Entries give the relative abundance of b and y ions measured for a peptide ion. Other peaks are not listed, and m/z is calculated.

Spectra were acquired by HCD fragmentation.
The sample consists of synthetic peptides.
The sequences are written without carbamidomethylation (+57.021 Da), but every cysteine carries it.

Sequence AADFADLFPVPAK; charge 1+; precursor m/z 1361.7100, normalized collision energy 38
143.081 70 b2
147.113 240 y1
218.150 200 y2
258.108 320 b3
315.203 999 y3
405.177 220 b4
414.271 40 y4
476.214 100 b5
511.324 80 y5
591.241 150 b6
658.392 20 y6
704.325 30 b7

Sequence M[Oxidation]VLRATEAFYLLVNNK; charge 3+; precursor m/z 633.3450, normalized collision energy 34
147.113 298 y1
247.111 104 b2
261.156 298 y2
344.694 75 b6^2
360.195 104 b3
375.199 537 y3
409.215 268 b7^2
444.734 358 b8^2
474.267 760 y4
518.268 104 b9^2
587.351 924 y5
688.381 60 b6
700.435 671 y6
817.424 447 b7
826.462 75 y14^2
863.499 418 y7
888.461 999 b8
1010.567 89 y8
1035.529 939 b9
1198.593 343 b10
1311.677 60 b11

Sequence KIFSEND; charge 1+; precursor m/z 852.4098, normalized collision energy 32
134.045 85 y1
242.186 266 b2
248.088 871 y2
377.130 287 y3
389.255 999 b3
464.162 414 y4
476.287 351 b4
605.329 914 b5
611.231 797 y5
719.372 404 b6
724.315 128 y6

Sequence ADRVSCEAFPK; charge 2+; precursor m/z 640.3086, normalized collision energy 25
147.113 40 y1
244.166 999 y2
343.172 20 b3
391.234 100 y3
409.677 30 b7^2
445.195 70 b8^2
462.271 120 y4
518.729 40 b9^2
547.277 300 y9^2
567.256 10 b10^2
689.304 20 b6
818.346 160 b7
838.376 20 y7
889.383 240 b8
937.445 20 y8
1036.452 999 b9

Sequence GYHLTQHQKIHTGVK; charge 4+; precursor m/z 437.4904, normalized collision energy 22
147.113 82 y1
202.629 24 y4^2
221.092 59 b2
271.158 24 y5^2
303.203 35 y3
327.700 24 y6^2
349.873 59 y9^3
358.151 141 b3
391.748 24 y7^2
404.250 106 y4
419.204 71 b7^2
426.242 129 y11^3
448.570 141 b11^3
455.777 59 y8^2
463.937 400 y12^3
471.235 35 b4
482.253 47 b12^3
483.233 24 b8^2
501.260 71 b13^3
509.623 999 y13^3
524.307 141 y9^2
534.283 235 b14^3
541.309 35 y5
547.281 24 b9^2
572.283 24 b5
588.336 12 y10^2
638.860 47 y11^2
654.393 24 y6
672.352 12 b11^2
695.402 24 y12^2
700.341 24 b6

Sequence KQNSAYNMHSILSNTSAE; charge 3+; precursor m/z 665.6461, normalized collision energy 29
148.060 999 y1
219.098 719 y2
257.161 30 b2
306.130 80 y3
407.177 40 y4
458.236 20 b4
529.273 30 b5
537.743 100 b9^2
581.259 689 b10^2
595.280 30 y11^2
637.801 400 b11^2
692.336 40 b6
694.343 659 b12^2
737.859 350 b13^2
794.880 370 b14^2
806.379 50 b7
845.404 200 b15^2
888.920 120 b16^2
924.439 100 b17^2
937.420 60 b8
1074.479 50 b9
1161.511 30 b10
1274.595 30 b11

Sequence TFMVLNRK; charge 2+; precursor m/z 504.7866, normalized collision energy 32
147.113 100 y1
249.123 649 b2
265.674 10 y4^2
303.214 30 y2
315.208 50 y5^2
380.164 160 b3
380.729 220 y6^2
417.257 140 y3
454.263 130 y7^2
479.232 30 b4
530.341 509 y4
629.409 579 y5
760.450 999 y6
862.460 10 b7
907.518 30 y7

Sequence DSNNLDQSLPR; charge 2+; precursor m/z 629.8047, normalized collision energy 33
175.119 120 y1
203.066 100 b2
272.172 949 y2
317.109 60 b3
385.256 190 y3
431.152 170 b4
472.288 340 y4
544.236 140 b5
600.346 509 y5
659.263 20 b6
715.373 999 y6
828.457 390 y7
942.500 240 y8
1056.543 60 y9

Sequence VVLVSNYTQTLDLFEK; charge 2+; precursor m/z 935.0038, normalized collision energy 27
147.113 50 y1
199.144 719 b2
276.155 100 y2
312.228 999 b3
411.297 170 b4
423.224 190 y3
498.329 40 b5
536.308 140 y4
612.372 30 b6
651.335 170 y5
729.859 20 y12^2
764.419 100 y6
775.435 70 b7
779.393 30 y13^2
835.935 60 y14^2
865.467 170 y7
876.483 20 b8
993.525 120 y8
1094.573 400 y9
1257.636 180 y10
1333.700 10 b12
1371.679 210 y11
1458.711 659 y12
1557.780 180 y13
1670.864 80 y14